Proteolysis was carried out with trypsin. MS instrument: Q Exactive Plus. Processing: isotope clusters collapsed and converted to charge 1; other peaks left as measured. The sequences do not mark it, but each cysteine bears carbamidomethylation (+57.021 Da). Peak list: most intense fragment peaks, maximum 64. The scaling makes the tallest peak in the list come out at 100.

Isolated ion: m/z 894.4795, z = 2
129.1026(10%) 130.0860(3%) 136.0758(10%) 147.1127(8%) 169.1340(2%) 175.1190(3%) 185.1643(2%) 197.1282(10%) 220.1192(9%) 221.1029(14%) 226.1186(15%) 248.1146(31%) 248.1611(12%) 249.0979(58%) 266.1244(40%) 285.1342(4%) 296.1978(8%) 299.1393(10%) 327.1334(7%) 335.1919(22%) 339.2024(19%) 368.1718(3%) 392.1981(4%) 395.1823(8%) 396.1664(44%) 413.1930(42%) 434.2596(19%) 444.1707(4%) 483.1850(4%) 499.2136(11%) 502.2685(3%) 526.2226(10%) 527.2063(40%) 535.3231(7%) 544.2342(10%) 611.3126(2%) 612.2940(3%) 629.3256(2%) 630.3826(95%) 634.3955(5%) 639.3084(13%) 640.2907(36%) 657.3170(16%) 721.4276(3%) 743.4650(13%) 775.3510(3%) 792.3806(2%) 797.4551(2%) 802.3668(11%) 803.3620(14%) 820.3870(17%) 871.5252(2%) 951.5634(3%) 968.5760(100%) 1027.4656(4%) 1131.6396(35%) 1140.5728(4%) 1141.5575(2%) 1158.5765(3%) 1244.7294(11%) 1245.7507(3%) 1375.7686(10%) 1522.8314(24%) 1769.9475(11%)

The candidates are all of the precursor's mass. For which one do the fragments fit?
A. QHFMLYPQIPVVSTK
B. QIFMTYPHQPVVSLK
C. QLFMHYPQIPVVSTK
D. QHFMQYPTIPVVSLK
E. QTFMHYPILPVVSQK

Option A.

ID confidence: 99%
Ion assignments: 147.1127 -> y1, 248.1611 -> y2, 335.1919 -> y3, 434.2596 -> y4, 630.3826 -> y6, 743.4650 -> y7, 871.5252 -> y8, 968.5760 -> y9, 1131.6396 -> y10, 1244.7294 -> y11, 1375.7686 -> y12, 1522.8314 -> y13, 266.1244 -> b2, 413.1930 -> b3, 544.2342 -> b4, 657.3170 -> b5, 820.3870 -> b6, 1158.5765 -> b9, 129.1026 -> y1-H2O, 130.0860 -> y1-NH3, 248.1146 -> b2-H2O, 249.0979 -> b2-NH3, 395.1823 -> b3-H2O, 396.1664 -> b3-NH3, 526.2226 -> b4-H2O, 527.2063 -> b4-NH3, 639.3084 -> b5-H2O, 640.2907 -> b5-NH3, 802.3668 -> b6-H2O, 1140.5728 -> b9-H2O, 1141.5575 -> b9-NH3, 629.3256 -> a5, 792.3806 -> a6, 169.1340 -> int PV-CO, 197.1282 -> int PV, 226.1186 -> int PQ, 285.1342 -> int HF, 296.1978 -> int PVV, 339.2024 -> int PQI, 392.1981 -> int FML, 502.2685 -> int LYPQ, 535.3231 -> int PQIPV, 634.3955 -> int PQIPVV, 136.0758 -> Y immonium